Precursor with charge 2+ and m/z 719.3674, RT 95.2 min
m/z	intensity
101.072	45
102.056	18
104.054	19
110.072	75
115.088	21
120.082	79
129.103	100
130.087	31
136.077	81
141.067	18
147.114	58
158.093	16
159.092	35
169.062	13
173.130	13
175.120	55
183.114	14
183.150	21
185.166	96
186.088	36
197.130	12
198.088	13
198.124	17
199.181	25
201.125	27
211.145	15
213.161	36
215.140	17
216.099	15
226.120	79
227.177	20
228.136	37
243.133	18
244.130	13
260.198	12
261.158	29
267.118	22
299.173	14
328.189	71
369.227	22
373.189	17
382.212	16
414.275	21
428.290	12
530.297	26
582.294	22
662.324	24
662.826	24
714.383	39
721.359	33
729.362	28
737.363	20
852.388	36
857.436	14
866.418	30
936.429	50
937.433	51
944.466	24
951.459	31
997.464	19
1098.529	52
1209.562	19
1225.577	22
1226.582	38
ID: LVDLMHFGTYNK (prob. 99%)
Formula: C66H100N16O18S | Explained intensity: 41% | Protein: 3-keto-steroid reductase ERG27 (ERG27, Q5A888) | Location: 211-222 | Precursor neutral mass: 1436.720 Da | Order taken from the database: G8-Y10
Explained peaks:
| m/z | ion |
|---|---|
| 147.114 | y1 |
| 261.158 | y2 |
| 582.294 | y5 |
| 729.362 | y6 |
| 866.418 | y7 |
| 997.464 | y8 |
| 1225.577 | y10 |
| 662.826 | y11(2+) |
| 213.161 | b2 |
| 328.189 | b3 |
| 129.103 | y1-H2O |
| 130.087 | y1-NH3 |
| 244.130 | y2-NH3 |
| 185.166 | a2 |
| 104.054 | M immonium |
| 110.072 | H immonium |
| 120.082 | F immonium |
| 136.077 | Y immonium |

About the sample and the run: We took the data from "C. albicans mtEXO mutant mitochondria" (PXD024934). The sample was prepared from Candida albicans. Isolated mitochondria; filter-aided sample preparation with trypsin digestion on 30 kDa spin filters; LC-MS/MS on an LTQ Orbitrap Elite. The protein sample was treated with trypsin for digestion. Acquisition: HCD on LTQ Orbitrap Elite.